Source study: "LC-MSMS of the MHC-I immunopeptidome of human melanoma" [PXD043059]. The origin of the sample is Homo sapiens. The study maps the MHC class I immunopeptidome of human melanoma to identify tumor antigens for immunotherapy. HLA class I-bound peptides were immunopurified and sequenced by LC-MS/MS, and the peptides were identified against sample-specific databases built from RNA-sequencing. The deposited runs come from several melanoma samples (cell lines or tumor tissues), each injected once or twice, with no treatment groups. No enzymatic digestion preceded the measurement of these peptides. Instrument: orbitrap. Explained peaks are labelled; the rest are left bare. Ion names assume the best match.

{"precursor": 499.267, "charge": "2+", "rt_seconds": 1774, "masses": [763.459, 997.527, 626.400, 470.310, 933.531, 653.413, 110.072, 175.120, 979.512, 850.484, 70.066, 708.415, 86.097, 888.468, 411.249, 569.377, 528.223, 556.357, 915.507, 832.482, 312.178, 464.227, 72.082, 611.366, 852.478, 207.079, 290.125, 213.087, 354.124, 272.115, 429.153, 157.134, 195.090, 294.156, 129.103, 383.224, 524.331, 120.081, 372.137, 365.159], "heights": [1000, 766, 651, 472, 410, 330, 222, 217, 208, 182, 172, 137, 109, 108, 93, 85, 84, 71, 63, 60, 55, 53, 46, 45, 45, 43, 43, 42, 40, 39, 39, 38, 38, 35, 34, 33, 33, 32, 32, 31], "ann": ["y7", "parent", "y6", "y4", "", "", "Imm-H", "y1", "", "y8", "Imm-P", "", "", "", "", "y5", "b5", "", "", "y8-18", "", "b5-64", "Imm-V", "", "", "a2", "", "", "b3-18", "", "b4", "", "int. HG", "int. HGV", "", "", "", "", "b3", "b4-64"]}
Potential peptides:
* M(+15.99)SHGVPVVR, probability 0.99
Modified residues: oxidation on M1
Elemental formula: C42H72N14O12S
Theoretical neutral mass: 996.5175 Da
Intensity explained: 68%
Backbone bonds with an ion: 6 of 8
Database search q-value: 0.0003
Stretches of unproven order: P6-V8